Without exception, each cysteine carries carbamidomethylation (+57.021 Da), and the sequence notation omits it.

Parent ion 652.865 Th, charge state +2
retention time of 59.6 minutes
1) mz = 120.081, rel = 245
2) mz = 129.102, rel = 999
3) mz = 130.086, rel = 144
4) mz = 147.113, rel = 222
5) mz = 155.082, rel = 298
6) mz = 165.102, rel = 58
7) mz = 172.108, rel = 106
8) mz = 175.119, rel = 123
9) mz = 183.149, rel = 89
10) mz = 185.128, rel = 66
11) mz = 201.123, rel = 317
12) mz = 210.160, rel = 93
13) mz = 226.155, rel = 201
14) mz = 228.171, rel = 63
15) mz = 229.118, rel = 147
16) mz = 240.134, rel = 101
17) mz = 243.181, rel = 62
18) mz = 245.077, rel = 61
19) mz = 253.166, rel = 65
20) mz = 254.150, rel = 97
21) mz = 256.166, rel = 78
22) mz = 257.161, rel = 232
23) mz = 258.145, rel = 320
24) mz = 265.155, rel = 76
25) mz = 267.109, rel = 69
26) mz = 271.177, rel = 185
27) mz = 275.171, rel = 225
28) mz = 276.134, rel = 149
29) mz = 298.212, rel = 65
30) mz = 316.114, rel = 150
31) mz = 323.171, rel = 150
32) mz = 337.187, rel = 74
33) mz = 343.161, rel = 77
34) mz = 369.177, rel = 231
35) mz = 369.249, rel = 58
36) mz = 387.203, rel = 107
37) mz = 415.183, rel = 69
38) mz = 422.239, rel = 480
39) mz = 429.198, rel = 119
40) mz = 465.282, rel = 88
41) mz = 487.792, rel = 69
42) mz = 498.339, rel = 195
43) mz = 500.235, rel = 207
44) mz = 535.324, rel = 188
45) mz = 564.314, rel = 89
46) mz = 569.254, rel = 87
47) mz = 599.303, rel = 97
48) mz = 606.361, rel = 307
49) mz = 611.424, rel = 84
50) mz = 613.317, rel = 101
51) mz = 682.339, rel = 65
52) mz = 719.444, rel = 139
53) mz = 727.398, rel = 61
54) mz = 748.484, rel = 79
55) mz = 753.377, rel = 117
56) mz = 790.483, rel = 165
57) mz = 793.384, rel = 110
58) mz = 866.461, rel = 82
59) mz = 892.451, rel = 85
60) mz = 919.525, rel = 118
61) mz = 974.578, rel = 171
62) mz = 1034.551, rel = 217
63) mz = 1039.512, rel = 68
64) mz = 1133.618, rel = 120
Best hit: [+43.0058]-KVDEAIALFQK (almost certain)
Mods: carbamylation on the N-terminus
Explained intensity: 63%
Protein's organism: Homo sapiens
Measured neutral mass: 1303.715 Da
Assignments:
147.113  y1
275.171  y2
422.239  y3
535.324  y4
606.361  y5
719.444  y6
790.483  y7
919.525  y8
1034.551  y9
1133.618  y10
172.108  b1
271.177  b2
129.102  y1-H2O
130.086  y1-NH3
257.161  y2-H2O
258.145  y2-NH3
253.166  b2-H2O
254.150  b2-NH3
369.177  b3-NH3
569.254  b5-NH3
682.339  b6-NH3
753.377  b7-NH3
866.461  b8-NH3
243.181  a2
185.128  internal AI
245.077  internal DE
256.166  internal AIA
276.134  internal FQ
298.212  internal IAL
316.114  internal DEA
369.249  internal AIAL
415.183  internal VDEA
429.198  internal DEAI
120.081  imm. F

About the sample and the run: The sample comes from Homo sapiens. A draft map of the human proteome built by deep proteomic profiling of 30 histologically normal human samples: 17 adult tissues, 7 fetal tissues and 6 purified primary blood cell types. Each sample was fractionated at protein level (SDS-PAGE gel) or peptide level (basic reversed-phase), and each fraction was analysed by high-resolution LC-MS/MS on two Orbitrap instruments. The proteins underwent trypsin digestion. Spectra were acquired by HCD fragmentation.